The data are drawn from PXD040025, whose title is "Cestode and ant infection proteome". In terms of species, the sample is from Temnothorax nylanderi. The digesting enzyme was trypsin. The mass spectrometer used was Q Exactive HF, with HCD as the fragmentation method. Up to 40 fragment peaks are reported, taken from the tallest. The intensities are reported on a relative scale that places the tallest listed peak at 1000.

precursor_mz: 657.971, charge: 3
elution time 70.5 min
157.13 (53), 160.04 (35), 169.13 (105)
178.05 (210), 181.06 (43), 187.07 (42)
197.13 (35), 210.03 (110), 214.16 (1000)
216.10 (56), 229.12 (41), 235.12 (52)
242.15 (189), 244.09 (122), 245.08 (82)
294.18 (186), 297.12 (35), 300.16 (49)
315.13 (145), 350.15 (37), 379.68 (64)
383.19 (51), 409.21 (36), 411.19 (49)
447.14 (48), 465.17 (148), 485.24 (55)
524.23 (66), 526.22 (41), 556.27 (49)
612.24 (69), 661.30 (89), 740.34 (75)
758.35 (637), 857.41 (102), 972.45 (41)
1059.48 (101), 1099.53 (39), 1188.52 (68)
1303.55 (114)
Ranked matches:
  (cam)-ALQDALDESDVPHDDFK, favoured, 70%
Measured neutral mass: 1970.891 Da
Annotated peaks:
m/z 294.18: y2
m/z 409.21: y3
m/z 524.23: y4
m/z 661.30: y5
m/z 758.35: y6
m/z 379.68: y6++
m/z 857.41: y7
m/z 972.45: y8
m/z 1059.48: y9
m/z 1188.52: y10
m/z 1303.55: y11
m/z 242.15: b2
m/z 485.24: b4
m/z 556.27: b5
m/z 740.34: y6-H2O
m/z 214.16: a2
m/z 169.13: int. VP-CO
m/z 187.07: int. DA
m/z 197.13: int. VP
m/z 216.10: int. QD-CO
m/z 229.12: int. LD
m/z 235.12: int. PH
m/z 244.09: int. QD
m/z 245.08: int. DE
m/z 300.16: int. DAL
m/z 315.13: int. QDA
m/z 350.15: int. PHD
m/z 447.14: int. DESD
m/z 465.17: int. PHDD
m/z 612.24: int. PHDDF